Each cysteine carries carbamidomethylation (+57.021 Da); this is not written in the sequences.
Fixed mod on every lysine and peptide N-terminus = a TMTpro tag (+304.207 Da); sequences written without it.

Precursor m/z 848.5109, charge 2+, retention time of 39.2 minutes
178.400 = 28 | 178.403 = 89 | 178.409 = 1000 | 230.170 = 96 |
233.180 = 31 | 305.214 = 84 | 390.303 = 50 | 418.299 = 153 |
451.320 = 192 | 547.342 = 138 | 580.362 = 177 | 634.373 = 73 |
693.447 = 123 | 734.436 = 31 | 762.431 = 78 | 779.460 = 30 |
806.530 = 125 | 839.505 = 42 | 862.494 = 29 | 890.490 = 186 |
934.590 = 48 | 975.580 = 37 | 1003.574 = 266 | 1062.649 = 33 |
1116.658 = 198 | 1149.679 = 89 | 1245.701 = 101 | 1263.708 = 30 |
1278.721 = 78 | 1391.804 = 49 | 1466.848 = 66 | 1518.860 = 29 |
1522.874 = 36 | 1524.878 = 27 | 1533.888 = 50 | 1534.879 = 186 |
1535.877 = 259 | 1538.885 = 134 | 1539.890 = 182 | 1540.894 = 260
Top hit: LESQQLIEK - almost certain, 99%
PTMs: only the fixed ones
Molecular formula: C63[13C]14H132N14[15N]4O23
Monoisotopic mass: 1695.0064 Da
Explained intensity: 47%
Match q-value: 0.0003
Protein: Kinesin-like protein KIF15 (KIF15, Q9NS87)
Position in protein: 1206-1214
Precursor neutral mass: 1695.007 Da
Order not shown by the fragments: none
Ion assignments:
451.320 → y1
580.362 → y2
693.447 → y3
806.530 → y4
934.590 → y5
1062.649 → y6
1149.679 → y7
1278.721 → y8
418.299 → b1
547.342 → b2
634.373 → b3
762.431 → b4
890.490 → b5
1003.574 → b6
1116.658 → b7
1245.701 → b8
390.303 → a1
734.436 → a4
862.494 → a5
975.580 → a6
839.505 → precursor-H2O(2+)
305.214 → tag ion

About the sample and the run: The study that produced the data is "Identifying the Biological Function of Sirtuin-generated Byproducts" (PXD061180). Sample source (organism): Homo sapiens. Sample details: strain: HCT116; material: cell lysate; extract: soluble fraction after 48-58 °C heat gradient; multiplexed treatments: water control, O-acetyl-ADP-ribose, ADP-ribose, nicotinamide, NAD, AMP (1 mM each). The digestion used trypsin. Mass spectrometer Orbitrap Fusion Lumos, fragmentation HCD.